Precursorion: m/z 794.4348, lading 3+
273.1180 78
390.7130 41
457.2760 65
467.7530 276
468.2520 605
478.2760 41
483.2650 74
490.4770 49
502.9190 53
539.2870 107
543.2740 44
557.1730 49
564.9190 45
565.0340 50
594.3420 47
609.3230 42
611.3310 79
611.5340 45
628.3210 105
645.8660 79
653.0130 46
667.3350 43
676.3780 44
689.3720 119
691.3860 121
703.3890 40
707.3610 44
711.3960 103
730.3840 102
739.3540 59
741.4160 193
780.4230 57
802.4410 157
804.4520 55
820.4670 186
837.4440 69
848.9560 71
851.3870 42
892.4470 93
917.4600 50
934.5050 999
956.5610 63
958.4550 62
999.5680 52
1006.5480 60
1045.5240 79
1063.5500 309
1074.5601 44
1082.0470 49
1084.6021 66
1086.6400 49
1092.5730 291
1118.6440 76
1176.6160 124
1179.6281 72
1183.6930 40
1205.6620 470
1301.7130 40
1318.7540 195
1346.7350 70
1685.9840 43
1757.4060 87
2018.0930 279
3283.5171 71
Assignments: y4 468.25 | y5 539.29 | y6 667.34 | y7 780.42 | y7 2+ 390.71 | y8 837.44 | y9 934.51 | y9 2+ 467.75 | y10 1063.55 | y11 1176.62 | y19 2018.09 | b7 820.47 | b10 1092.57 | b11 1205.66 | b12 1318.75 | y9-NH3 917.46 | y10-H2O 1045.52 | b6-H2O 689.37 | b7-H2O 802.44 | b10-H2O 1074.56 | b12-NH3 1301.71 | internal GSQ 273.12
Candidate: VTYPFVIGSQIIEPGIQAYTGK
ID confidence: 0.99
PTMs: none
Elemental formula: C112H173N25O32
Theoretical neutral mass: 2380.2678 Da
Error: +6.2 ppm
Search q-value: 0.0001
From protein: Phosphate-selective porin O and P (SAMN05444388_11164, A0A1M7EWZ4)
Stretches of unproven order: V1-Y3, P4-I7, G8-Q10, Y19-K22

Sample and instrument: This one is from Flavobacterium johnsoniae. Protein cleavage by trypsin. MS used: timsTOF Pro.